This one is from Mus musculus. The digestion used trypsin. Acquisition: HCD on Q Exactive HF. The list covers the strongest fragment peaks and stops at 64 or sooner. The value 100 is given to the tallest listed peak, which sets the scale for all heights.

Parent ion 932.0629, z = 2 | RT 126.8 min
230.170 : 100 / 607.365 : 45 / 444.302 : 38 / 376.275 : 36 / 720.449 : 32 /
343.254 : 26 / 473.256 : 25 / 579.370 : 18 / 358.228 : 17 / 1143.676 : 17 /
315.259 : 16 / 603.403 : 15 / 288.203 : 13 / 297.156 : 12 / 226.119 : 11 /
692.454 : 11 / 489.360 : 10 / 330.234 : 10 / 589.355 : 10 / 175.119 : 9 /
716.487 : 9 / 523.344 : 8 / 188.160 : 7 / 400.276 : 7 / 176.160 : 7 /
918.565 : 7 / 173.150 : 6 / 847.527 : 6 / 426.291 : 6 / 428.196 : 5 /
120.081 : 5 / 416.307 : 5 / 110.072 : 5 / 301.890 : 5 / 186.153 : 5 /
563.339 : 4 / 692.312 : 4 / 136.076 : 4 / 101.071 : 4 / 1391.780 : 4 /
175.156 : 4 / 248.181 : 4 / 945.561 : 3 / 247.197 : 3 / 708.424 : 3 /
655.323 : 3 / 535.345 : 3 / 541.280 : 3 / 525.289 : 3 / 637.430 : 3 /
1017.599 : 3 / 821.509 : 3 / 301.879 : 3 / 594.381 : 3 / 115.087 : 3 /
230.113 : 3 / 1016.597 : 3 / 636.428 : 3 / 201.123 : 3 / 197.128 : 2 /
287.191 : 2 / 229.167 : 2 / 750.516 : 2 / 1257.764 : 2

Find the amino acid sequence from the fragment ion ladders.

The precursor at m/z 932.0629 with charge 2+ has a neutral mass of 1862.111 Da.

We read the y series from the C-terminus, starting from water plus a proton (19.018):
y1 376.275: +357.257 = K(+229.16)
y2 489.360: +113.085 = L/I
y3 603.403: +114.043 = N
y4 716.487: +113.084 = L/I
y5 847.527: +131.040 = M
y6 918.565: +71.038 = A
y8 1143.676: +225.111 = perhaps P + Q (order unknown)
From the last y ion to the whole peptide (MH+): 719.44 = a gap, left open

b series, read from the N-terminus, beginning at a proton (1.007):
b1 343.254: +342.247 = L/I with the terminal +229.16
b2 444.302: +101.048 = T
b3 607.365: +163.063 = Y
b4 720.449: +113.084 = L/I
b6 945.561: +225.112 = perhaps P + Q (order unknown)
b7 1016.597: +71.036 = A

These singly charged ions give only part of the sequence: (+229.16)-LTYL<gap 225.112>AMLNLK(+229.16). Leu and Ile weigh the same, so both are written L.

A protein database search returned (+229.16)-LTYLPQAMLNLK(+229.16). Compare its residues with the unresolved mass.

PQ weighs 225.111, for the gap of 225.112.
The whole peptide comes to 1862.111 Da, against 1862.111 measured.

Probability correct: 0.99
Annotation: 101.071 imm(Q) | 136.076 imm(Y) | 226.119 internal PQ | 230.170 whole tag | 297.156 internal PQA | 315.259 a1 | 343.254 b1 | 376.275 y1 | 416.307 a2 | 426.291 b2-H2O | 428.196 internal PQAM | 444.302 b2 | 489.360 y2 | 541.280 internal PQAML | 579.370 a3 | 589.355 b3-H2O | 603.403 y3 | 607.365 b3 | 655.323 internal PQAMLN | 692.454 a4 | 716.487 y4 | 720.449 b4 | 847.527 y5 | 918.565 y6 | 945.561 b6 | 1016.597 b7 | 1017.599 b7 M+1 | 1143.676 y8